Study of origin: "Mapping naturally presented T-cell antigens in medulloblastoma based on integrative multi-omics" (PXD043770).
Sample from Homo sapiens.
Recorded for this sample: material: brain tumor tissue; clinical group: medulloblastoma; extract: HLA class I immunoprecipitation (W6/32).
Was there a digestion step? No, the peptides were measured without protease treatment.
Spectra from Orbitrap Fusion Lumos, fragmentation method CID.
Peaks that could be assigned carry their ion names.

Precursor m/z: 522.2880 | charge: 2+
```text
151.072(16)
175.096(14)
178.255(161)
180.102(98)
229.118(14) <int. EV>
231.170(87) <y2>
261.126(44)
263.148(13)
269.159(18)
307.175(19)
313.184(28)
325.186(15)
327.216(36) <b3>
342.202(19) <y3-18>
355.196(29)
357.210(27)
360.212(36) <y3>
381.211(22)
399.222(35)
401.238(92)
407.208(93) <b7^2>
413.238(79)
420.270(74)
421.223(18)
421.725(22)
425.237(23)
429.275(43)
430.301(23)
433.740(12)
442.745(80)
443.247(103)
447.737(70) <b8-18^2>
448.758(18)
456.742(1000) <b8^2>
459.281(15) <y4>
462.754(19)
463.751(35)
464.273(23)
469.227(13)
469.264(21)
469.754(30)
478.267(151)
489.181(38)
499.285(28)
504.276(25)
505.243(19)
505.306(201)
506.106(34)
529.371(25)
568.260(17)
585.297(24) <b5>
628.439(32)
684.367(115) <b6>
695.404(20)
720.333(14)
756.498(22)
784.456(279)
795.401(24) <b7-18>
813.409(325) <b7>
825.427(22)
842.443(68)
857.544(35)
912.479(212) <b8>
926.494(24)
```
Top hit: AVREEVEVL, 0.95
Mods: none
Elemental formula: C45H78N12O16
Error: -4.2 ppm
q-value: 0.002
Neutral mass: 1042.561 Da
Residues the ladder does not order: A1-R3